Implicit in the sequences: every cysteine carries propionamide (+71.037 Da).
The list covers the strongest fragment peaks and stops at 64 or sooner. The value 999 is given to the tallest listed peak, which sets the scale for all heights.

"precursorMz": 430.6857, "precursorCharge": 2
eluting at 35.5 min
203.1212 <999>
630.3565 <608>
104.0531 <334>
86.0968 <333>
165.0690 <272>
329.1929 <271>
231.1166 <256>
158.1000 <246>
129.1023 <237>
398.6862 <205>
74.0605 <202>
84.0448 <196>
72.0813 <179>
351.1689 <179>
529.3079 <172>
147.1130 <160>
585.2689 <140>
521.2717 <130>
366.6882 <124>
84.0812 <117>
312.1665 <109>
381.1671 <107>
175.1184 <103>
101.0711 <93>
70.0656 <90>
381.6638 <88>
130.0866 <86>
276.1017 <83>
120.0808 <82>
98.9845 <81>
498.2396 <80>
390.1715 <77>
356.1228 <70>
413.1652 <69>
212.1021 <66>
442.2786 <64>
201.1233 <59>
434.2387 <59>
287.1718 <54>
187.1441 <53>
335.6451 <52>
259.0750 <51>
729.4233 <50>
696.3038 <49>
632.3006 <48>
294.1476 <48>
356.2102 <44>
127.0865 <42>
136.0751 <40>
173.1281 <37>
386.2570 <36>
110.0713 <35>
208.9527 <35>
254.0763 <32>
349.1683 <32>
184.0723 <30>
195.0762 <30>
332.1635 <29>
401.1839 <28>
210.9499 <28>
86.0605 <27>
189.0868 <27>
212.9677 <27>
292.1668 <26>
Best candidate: M(+15.99)QSFGM(+15.99)K (99%)
Mods: oxidation on M1 and oxidation on M6; Cleavages seen: 5 of 6; Source protein: D-3-phosphoglycerate dehydrogenase (PHGDH, Q5EAD2); Protein positions: 164-170; Organism: Bos taurus; Observed mass: 859.357 Da
Annotation: [(84.04, "imm(Q-NH3)"), (84.08, "imm(K-NH3)"), (101.07, "imm(Q)"), (104.05, "imm(M)"), (120.08, "imm(F)"), (129.10, "y1-H2O"), (130.09, "y1-NH3"), (147.11, "y1"), (212.10, "b2-CH4SO"), (259.08, "b2-NH3"), (276.10, "b2"), (287.17, "y3-CH4SO"), (294.15, "y2"), (351.17, "y3"), (398.69, "precursor-CH4SO^2"), (434.24, "y4-CH4SO"), (498.24, "y4"), (521.27, "y5-CH4SO"), (585.27, "y5"), (696.30, "y6-NH3")]

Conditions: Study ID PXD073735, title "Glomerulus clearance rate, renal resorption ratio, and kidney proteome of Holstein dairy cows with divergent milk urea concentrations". Derived from Bos taurus. Sample conditions: strain: German Holstein; material: kidney cortex and medulla; medium: total mixed ration, 15% crude protein. Peptides were generated by digestion with trypsin. Instrument for these spectra: Q Exactive HF.